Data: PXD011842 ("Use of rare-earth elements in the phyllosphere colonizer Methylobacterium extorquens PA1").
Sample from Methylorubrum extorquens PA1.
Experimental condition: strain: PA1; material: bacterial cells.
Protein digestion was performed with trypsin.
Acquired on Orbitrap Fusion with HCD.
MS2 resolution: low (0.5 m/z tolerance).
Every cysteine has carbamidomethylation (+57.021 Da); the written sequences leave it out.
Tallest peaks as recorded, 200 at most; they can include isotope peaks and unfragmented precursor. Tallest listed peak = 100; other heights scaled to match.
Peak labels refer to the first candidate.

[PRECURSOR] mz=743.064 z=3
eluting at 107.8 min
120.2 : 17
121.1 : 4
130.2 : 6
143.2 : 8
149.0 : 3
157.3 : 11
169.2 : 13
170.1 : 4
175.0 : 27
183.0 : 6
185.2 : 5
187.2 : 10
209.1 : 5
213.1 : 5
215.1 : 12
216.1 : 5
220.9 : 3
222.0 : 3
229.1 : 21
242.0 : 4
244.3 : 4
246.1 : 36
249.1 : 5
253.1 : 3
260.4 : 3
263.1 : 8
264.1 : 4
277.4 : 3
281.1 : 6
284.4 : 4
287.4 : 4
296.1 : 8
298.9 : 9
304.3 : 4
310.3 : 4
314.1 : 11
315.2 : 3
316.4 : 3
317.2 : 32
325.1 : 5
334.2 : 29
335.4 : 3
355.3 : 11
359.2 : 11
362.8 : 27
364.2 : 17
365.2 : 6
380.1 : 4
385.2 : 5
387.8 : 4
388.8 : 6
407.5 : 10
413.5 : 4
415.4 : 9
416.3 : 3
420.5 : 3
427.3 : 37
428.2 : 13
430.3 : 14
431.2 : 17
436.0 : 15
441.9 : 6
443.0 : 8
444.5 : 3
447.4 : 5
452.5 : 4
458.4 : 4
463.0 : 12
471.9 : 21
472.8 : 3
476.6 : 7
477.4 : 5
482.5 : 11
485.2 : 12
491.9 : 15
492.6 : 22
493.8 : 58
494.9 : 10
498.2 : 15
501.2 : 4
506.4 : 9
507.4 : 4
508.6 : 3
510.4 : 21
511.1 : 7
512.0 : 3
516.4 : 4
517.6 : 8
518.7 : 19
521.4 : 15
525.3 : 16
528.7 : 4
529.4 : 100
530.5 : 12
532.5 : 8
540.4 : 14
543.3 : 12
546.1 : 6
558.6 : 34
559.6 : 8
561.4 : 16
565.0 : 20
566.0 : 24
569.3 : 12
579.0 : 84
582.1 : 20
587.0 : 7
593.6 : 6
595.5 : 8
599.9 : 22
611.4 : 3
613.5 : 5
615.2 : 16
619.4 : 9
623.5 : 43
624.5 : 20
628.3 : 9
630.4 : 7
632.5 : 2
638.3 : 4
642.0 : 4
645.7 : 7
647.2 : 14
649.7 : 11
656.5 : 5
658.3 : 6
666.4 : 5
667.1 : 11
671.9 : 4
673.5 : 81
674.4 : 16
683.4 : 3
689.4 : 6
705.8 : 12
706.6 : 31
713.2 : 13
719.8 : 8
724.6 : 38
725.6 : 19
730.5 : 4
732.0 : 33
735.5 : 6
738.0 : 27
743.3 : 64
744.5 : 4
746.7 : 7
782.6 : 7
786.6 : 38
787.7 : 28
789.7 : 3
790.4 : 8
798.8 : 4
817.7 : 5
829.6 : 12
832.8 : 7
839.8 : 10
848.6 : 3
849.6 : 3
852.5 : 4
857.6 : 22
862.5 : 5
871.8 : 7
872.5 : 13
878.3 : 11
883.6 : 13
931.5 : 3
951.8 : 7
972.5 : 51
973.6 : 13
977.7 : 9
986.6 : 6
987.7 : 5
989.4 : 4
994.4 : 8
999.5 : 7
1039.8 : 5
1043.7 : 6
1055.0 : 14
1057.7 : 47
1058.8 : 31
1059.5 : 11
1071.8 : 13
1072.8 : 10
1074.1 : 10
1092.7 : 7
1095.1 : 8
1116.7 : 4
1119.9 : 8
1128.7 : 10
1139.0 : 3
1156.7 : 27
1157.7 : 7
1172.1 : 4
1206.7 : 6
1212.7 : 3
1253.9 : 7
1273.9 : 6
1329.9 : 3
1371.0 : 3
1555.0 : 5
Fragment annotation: 175.0 y1, 246.1 y2, 317.2 y3, 430.3 y4, 558.6 y5, 673.5 y6, 786.6 y7, 857.6 y8, 972.5 y9, 1071.8 y10, 209.1 b2, 510.4 b5, 623.5 b6, 724.6 b7, 362.8 b7^2+, 986.6 b9, 493.8 b9^2+, 1057.7 b10, 529.4 b10^2+, 1156.7 b11, 579.0 b11^2+, 628.3 b12^2+, 1555.0 b15, 157.3 y1-18, 229.1 y2-17, 540.4 y5-18, 706.6 b7-18, 120.2 immonium F, 559.6 y5 iso1, 624.5 b6 iso1, 674.4 y6 iso1, 725.6 b7 iso1, 973.6 y9 iso1, 1058.8 b10 iso1, 1072.8 y10 iso1, 1157.7 b11 iso1
Assignment: HASTLLTFDAVVDALDQIAAR
Chance of being right: 99%
Modifications: none
Explained intensity: 42%
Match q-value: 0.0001
Measured neutral mass: 2226.170 Da
Residues the ladder does not order: H1-A2, S3-L5, F8-D9